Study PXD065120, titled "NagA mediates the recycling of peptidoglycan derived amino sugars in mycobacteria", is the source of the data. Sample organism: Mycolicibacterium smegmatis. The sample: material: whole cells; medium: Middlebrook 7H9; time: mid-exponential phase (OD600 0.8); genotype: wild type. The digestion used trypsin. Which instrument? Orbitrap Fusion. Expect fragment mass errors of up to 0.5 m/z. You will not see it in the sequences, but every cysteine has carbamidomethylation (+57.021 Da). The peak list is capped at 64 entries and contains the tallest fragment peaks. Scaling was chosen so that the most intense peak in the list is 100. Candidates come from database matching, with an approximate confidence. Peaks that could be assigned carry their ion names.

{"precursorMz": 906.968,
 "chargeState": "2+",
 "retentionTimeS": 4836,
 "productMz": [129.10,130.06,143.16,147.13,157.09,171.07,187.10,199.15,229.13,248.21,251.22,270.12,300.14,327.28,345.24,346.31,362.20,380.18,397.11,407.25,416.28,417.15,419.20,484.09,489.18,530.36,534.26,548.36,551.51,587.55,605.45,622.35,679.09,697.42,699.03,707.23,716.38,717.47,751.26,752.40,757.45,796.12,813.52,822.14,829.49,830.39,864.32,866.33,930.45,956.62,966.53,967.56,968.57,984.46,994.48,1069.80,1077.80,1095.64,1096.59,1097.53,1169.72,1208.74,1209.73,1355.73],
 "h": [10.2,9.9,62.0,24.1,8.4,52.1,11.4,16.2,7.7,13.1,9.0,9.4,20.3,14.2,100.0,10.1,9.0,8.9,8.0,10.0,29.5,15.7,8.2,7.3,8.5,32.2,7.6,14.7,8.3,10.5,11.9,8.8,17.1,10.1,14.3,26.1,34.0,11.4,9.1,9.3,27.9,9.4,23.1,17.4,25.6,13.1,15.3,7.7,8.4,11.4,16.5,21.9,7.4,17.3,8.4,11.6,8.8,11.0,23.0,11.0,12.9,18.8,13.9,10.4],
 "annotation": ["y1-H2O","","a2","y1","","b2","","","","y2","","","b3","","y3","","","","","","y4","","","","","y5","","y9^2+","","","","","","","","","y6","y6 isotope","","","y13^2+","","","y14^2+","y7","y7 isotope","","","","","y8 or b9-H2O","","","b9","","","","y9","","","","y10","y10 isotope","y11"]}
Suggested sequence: AVETGFLEHLWNAPTK
Conf.: 0.99
Modifications: none
Molecular formula: C84H125N21O24
Calculated mass: 1811.9206 Da
Explained intensity: 54%
Measured neutral mass: 1811.921 Da
Order not fixed by the main ion series: A1-V2, T4-G5, E8-H9